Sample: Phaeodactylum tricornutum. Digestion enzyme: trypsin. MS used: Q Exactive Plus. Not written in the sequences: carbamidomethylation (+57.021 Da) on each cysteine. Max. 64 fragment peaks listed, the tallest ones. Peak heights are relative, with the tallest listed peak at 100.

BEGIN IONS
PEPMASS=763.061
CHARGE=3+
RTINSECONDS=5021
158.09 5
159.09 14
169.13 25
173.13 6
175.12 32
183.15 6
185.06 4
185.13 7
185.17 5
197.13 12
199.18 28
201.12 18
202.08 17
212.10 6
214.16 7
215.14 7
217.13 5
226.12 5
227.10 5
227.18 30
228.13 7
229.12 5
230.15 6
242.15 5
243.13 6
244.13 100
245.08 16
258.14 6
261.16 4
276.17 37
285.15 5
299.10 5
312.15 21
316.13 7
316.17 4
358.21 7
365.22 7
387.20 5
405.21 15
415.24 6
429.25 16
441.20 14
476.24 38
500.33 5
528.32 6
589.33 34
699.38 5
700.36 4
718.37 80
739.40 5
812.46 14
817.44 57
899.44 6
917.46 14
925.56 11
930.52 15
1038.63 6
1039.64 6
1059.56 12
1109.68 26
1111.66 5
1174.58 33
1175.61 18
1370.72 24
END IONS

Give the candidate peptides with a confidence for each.
LLMAVGTACPVDELVEIAETR [very strong]

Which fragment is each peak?
175.12	y1
276.17	y2
405.21	y3
476.24	y4
589.33	y5
718.37	y6
817.44	y7
930.52	y8
1059.56	y9
1174.58	y10
1370.72	y12
227.18	b2
358.21	b3
429.25	b4
528.32	b5
917.46	b9
158.09	y1-NH3
387.20	y3-H2O
700.36	y6-H2O
899.44	b9-H2O
199.18	a2
500.33	a5
169.13	int PV-CO
185.13	int IA
197.13	int PV
201.12	int VE-CO
215.14	int EL-CO
228.13	int AVG
229.12	int VE
243.13	int EL
245.08	int DE
258.14	int VGT
312.15	int PVD
316.17	int LMA
415.24	int LMAV
441.20	int PVDE

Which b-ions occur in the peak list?
b2, b3, b4, b5 and b9.